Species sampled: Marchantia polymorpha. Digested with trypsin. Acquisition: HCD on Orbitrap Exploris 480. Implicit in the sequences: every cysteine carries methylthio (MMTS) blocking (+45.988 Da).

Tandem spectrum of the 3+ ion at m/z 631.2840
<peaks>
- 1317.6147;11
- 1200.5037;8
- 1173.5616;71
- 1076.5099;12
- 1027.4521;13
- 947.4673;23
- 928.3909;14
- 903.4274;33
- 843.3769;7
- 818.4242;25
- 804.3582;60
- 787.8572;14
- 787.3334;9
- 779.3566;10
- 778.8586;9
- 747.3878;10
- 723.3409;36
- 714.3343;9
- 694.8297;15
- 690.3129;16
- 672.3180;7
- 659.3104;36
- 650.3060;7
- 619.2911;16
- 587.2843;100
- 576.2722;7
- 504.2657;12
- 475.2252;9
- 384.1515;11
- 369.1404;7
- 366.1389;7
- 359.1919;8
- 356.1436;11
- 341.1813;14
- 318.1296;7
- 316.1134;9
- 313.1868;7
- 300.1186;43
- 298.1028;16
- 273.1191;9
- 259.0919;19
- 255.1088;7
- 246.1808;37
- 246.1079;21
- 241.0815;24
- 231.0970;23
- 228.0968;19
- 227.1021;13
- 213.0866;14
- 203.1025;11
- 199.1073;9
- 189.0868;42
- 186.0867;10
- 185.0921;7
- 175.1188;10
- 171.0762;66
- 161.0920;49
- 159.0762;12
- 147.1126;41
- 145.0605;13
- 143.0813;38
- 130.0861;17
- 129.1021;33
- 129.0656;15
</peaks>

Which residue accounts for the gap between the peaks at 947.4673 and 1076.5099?
Peak-to-peak difference 129.0426; matches glutamate (E), residue mass 129.0426.

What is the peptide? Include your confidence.
STEEGAGSPEEAKDEEVK
Reliability: confident

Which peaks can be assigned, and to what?
129.0656 is internal GA | 129.1021 is y1-H2O | 130.0861 is y1-NH3 | 145.0605 is internal GS | 147.1126 is y1 | 161.0920 is a2 | 171.0762 is b2-H2O | 185.0921 is internal SP | 186.0867 is internal GAG | 189.0868 is b2 | 199.1073 is internal PE-CO | 203.1025 is internal TE-CO | 213.0866 is internal TE-H2O | 227.1021 is internal PE | 231.0970 is internal TE | 241.0815 is internal EE-H2O | 246.1808 is y2 | 259.0919 is internal EE | 273.1191 is internal GAGS | 298.1028 is internal EEG-H2O | 300.1186 is b3-H2O | 316.1134 is internal EEG | 318.1296 is b3 | 356.1436 is internal PEE | 504.2657 is y4 | 587.2843 is y10^2 | 619.2911 is y5 | 650.3060 is y12-H2O^2 | 659.3104 is y12^2 | 694.8297 is y13^2 | 714.3343 is y14-H2O^2 | 723.3409 is y14^2 | 747.3878 is y6 | 778.8586 is y15-H2O^2 | 779.3566 is y15-H2O^2+i | 787.8572 is y15^2 | 818.4242 is y7 | 843.3769 is y16-H2O^2 | 947.4673 is y8 | 1076.5099 is y9 | 1173.5616 is y10 | 1317.6147 is y12

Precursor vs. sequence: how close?
The error is -1.5 ppm, given a calculated m/z of 631.2850.

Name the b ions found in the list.
b2 and b3.

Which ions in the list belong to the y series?
y1, y2, y4, y5, y6, y7, y8, y9, y10, y12, y13, y14 and y15.

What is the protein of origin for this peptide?
Uncharacterized protein (AXG93_2852s1330, A0A176WKM4), residues 579 to 596; number of other genes with the same peptide: 1.